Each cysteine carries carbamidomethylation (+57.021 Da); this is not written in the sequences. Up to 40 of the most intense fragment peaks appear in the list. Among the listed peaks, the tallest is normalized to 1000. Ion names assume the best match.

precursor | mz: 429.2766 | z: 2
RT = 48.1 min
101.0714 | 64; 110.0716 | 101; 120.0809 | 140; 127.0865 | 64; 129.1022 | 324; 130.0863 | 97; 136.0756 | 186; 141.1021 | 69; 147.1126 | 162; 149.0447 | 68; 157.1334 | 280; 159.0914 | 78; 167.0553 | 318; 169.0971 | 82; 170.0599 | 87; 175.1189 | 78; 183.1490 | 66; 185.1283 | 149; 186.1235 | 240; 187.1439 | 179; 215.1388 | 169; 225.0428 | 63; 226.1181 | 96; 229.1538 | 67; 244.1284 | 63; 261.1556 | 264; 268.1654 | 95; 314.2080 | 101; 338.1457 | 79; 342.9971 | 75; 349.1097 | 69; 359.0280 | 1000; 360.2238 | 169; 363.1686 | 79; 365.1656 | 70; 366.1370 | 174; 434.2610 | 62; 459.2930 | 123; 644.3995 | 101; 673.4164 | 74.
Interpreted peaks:
129.1022 → y1-H2O
130.0863 → y1-NH3
147.1126 → y1
157.1334 → a2
185.1283 → b2
244.1284 → y2-NH3
261.1556 → y2
268.1654 → b3-H2O
314.2080 → int TLV
360.2238 → y3
459.2930 → y4
Putative IDs: {"LATLVVNK": 0.99}
Modified residues: none
Elemental formula: C39H72N10O11
Monoisotopic mass: 856.5382 Da
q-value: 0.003
Neutral mass: 856.539 Da
Termini: one end was not made by the enzyme
Stretches of unproven order: L1-A2, T3-L4

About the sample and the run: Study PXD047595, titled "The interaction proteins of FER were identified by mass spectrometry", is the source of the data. The specimen is from Arabidopsis thaliana. Sample conditions: genotype: FER-GFP transgenic; treatment: FER-GFP pull-down. The peptides come from proteins digested with trypsin. Mass spectrometer Q Exactive Plus, fragmentation HCD.